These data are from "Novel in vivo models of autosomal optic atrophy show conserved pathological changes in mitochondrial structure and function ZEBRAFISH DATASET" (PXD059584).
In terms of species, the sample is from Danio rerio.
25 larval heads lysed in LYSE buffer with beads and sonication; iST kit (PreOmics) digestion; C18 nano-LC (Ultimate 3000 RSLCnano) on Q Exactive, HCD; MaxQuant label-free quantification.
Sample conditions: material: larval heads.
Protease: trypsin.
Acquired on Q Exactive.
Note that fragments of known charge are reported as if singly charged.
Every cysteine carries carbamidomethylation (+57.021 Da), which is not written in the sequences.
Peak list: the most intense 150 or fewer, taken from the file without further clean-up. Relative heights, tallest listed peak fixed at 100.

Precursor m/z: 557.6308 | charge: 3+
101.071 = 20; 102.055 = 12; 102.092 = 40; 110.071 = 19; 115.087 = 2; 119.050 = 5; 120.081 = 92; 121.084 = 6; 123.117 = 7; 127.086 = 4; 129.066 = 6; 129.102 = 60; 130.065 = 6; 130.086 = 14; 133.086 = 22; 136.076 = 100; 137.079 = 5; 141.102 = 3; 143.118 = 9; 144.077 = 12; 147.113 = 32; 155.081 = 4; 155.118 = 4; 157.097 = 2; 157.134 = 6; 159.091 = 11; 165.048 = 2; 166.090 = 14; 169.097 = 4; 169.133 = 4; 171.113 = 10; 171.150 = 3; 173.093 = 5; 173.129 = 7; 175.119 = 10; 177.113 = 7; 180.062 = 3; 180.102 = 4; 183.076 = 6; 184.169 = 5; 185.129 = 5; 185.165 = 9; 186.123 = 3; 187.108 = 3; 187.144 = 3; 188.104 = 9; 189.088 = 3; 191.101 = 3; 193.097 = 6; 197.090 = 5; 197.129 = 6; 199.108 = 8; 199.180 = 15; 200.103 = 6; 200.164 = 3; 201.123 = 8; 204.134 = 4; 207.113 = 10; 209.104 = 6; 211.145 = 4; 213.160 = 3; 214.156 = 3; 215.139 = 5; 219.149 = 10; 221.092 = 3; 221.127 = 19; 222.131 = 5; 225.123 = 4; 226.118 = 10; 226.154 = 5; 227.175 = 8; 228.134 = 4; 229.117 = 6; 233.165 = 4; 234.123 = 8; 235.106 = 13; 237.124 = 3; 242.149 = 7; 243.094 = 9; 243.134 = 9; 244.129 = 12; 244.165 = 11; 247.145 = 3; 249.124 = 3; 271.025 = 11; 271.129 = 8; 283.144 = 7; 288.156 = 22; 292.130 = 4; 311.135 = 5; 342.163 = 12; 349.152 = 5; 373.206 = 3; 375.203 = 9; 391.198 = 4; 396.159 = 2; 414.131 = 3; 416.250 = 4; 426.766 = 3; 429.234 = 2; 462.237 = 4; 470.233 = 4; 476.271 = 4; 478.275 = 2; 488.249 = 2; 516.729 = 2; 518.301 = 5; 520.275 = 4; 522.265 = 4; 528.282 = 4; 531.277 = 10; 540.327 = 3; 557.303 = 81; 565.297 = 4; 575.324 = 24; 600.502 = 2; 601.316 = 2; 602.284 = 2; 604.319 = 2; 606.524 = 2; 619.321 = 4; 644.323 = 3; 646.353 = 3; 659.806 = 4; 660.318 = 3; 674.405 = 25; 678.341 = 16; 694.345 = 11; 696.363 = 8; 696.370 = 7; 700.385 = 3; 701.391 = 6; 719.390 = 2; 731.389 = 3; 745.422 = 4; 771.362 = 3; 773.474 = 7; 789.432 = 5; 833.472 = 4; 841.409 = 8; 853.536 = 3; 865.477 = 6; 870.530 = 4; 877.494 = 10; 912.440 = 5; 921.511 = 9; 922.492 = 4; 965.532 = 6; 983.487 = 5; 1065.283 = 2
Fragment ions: 191.101 y2, 288.156 y3, 416.250 y4, 531.277 y5, 678.341 y6, 841.409 y7, 912.440 y8, 983.487 y9, 694.345 y12^2, 227.175 b2, 575.324 b5, 173.093 y2-18, 199.180 a2, 349.152 internal GYQ, 391.198 internal FDK, 462.237 internal LGYQ, 488.249 internal FDKP, 101.071 Imm-Q, 120.081 Imm-F, 136.076 Imm-Y, 121.084 Imm-F M+1, 137.079 Imm-Y M+1
Putative IDs:
- LLGYQLAAYFDKPTA, 0.99
Modified residues: none; Chemical formula: C80H119N17O22; Precursor mass error: -0.6 ppm; Explained intensity: 28%; Bond coverage: 11 of 14; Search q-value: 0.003; Specificity: one end was not made by the enzyme; Order taken from the database: Y4-Q5, T14-A15